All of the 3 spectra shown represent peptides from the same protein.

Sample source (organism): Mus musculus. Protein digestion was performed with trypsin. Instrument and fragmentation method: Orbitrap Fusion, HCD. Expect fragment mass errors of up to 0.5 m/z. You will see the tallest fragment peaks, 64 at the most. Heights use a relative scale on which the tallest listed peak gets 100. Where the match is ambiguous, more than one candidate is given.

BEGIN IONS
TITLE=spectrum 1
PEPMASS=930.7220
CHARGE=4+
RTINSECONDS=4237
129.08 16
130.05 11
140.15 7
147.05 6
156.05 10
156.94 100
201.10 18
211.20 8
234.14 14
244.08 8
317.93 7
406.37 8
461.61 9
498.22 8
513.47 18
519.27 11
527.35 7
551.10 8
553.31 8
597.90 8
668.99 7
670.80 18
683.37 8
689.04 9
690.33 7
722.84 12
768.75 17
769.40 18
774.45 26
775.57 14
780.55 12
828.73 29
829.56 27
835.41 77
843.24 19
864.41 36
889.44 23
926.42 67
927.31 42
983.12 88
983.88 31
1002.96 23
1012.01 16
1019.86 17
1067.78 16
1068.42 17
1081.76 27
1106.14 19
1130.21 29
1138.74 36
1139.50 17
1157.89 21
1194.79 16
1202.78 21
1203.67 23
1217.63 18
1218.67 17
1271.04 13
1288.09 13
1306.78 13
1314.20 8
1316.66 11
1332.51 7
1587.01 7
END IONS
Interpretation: NERVSEGPRPFAPVFFQSDDKVSLQDPSALATSK (very strong)
Fragment matches: y1-H2O 129.08 | y1 147.05 | b3++ 201.10 | y2 234.14 | b2 244.08 | y4 406.37 | b9++ 513.47 | y5 519.27 | b12++ 670.80 | y14++ or y20-H2O+++ 722.84 | b14++ 768.75 | y8 774.45 | y8 isotope 775.57 | y15++ 780.55 | b22+++ 835.41 | b23+++ 864.41 | y9 889.44 | parent-H2O++++ 926.42 | b26+++ 983.12 | b20++ 1138.74 | b21++ or y33+++ 1202.78 | y12 1217.63 | y12 isotope 1218.67 | y13 1316.66

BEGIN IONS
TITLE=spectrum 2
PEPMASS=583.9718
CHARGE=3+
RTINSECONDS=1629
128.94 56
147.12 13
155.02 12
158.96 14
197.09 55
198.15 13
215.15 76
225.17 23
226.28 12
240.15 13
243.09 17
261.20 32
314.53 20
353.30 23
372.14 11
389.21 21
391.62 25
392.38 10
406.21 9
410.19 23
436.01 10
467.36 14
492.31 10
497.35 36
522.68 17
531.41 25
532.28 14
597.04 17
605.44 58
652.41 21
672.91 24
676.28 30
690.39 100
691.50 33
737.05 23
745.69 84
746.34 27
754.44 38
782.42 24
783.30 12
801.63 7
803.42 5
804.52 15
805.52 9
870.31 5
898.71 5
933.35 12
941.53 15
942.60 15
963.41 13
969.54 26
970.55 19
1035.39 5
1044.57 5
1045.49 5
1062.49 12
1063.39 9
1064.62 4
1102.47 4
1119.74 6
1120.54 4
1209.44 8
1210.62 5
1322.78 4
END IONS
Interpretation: EIQGLFEEKTADKNK (very strong)
Fragment matches: y1-H2O 128.94 | y1 147.12 | a2 215.15 | b2-H2O 225.17 | b2 243.09 | y2 261.20 | b3-H2O 353.30 | y3-NH3 372.14 | y3 389.21 | b4-H2O 410.19 | y8++ 467.36 | b13+++ 497.35 | y10++ 605.44 | y6 676.28 | y12++ 690.39 | b13++ 745.69 | y13++ 754.44 | y7 804.52 | y7 isotope 805.52 | y8 933.35 | y9-H2O 1044.57 | y9-NH3 1045.49 | y9 1062.49 | y9 isotope 1063.39 | y10 1209.44 | y10 isotope 1210.62 | y11 1322.78

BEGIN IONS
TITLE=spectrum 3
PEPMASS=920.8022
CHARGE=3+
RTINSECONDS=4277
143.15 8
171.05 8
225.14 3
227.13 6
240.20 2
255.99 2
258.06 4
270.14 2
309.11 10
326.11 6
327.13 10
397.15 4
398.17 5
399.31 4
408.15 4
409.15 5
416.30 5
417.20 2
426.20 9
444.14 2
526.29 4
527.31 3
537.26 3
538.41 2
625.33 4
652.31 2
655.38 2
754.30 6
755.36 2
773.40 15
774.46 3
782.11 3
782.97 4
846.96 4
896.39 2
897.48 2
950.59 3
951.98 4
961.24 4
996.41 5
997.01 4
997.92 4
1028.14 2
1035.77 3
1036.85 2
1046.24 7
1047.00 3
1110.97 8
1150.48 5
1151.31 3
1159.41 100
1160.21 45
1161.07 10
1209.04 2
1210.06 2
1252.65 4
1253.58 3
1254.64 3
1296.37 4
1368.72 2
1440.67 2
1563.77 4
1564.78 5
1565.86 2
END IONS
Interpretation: GLSSVPEVAEVEPTTKADQGLDFAATK (very strong)
Fragment matches: a2 143.15 | b2 171.05 | b3 258.06 | b4-H2O or y6++ 327.13 | a5 416.30 | b5-H2O 426.20 | y5 537.26 | y22+++ or y15-H2O++ 773.40 | y16++ 846.96 | y9 950.59 | y18-H2O++ 951.98 | y19++ 996.41 | y22++ 1159.41 | y15 1563.77

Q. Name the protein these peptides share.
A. Microtubule-associated protein 2 (Map2, P20357).